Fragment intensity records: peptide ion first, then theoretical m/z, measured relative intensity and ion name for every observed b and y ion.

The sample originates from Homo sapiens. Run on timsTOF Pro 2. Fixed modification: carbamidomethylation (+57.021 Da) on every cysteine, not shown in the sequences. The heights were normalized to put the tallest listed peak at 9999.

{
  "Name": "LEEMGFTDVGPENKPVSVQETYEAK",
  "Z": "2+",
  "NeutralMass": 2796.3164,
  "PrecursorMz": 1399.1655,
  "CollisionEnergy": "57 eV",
  "mz": [707.31, 868.40, 923.38, 1079.47, 1250.63, 1378.72, 1547.70],
  "intensity": [2406, 4758, 2942, 9999, 3796, 4919, 5024],
  "assignment": ["b6+", "y7+", "b8+", "b10+", "y11+", "y12+", "b14+"]
}

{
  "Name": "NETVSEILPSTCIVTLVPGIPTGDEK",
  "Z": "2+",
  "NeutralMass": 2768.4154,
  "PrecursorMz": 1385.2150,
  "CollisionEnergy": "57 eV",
  "mz": [345.14, 444.21, 448.20, 646.30, 660.28, 759.39, 773.37, 816.41, 886.45, 913.46, 983.50, 1012.53, 1070.54],
  "intensity": [3188, 4311, 4138, 8622, 2370, 1810, 3017, 2328, 2844, 9999, 1681, 2328, 4914],
  "assignment": ["b3+", "b4+", "y4+", "y6+", "b6+", "y7+", "b7+", "y8+", "b8+", "y9+", "b9+", "y10+", "b10+"]
}

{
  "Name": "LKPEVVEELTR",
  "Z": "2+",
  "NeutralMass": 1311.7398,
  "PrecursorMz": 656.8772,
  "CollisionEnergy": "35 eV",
  "mz": [389.25, 468.28, 518.29, 647.34, 746.40, 845.47, 974.52, 1071.57, 1199.66],
  "intensity": [5361, 5161, 2353, 8627, 9149, 5424, 4379, 9999, 4707],
  "assignment": ["y3+", "b4+", "y4+", "y5+", "y6+", "y7+", "y8+", "y9+", "y10+"]
}

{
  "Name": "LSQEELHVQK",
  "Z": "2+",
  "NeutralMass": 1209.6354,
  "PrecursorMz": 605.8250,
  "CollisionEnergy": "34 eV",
  "mz": [511.30, 587.27, 624.38, 700.35, 753.43, 837.41, 882.47, 1010.53, 1097.56],
  "intensity": [9164, 9999, 9091, 4091, 9696, 8031, 8183, 5078, 4470],
  "assignment": ["y4+", "b5+", "y5+", "b6+", "y6+", "b7+", "y7+", "y8+", "y9+"]
}

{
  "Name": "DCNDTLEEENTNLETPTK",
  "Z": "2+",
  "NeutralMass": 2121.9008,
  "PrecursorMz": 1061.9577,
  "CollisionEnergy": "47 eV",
  "mz": [345.21, 446.26, 505.13, 575.30, 606.18, 688.39, 719.27, 802.43, 848.31, 903.48, 977.35, 1017.52, 1106.39, 1146.56, 1275.61, 1404.65, 1517.73],
  "intensity": [9999, 2126, 2494, 2494, 5434, 1444, 2729, 2861, 1916, 3491, 2074, 1549, 262, 1969, 2467, 1522, 3386],
  "assignment": ["y3+", "y4+", "b4+", "y5+", "b5+", "y6+", "b6+", "y7+", "b7+", "y8+", "b8+", "y9+", "b9+", "y10+", "y11+", "y12+", "y13+"]
}

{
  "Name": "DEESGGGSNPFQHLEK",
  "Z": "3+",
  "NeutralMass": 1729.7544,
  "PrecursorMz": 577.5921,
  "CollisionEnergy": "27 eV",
  "mz": [245.08, 374.12, 506.76, 526.30, 578.79, 607.30, 635.81, 654.36, 679.33, 743.85, 898.48, 1156.57],
  "intensity": [1262, 2776, 3469, 5742, 3217, 5112, 3501, 2712, 9999, 4321, 3376, 2680],
  "assignment": ["b2+", "b3+", "y8++", "y4+", "y10++", "y11++", "y12++", "y5+", "y13++", "y14++", "y7+", "y10+"]
}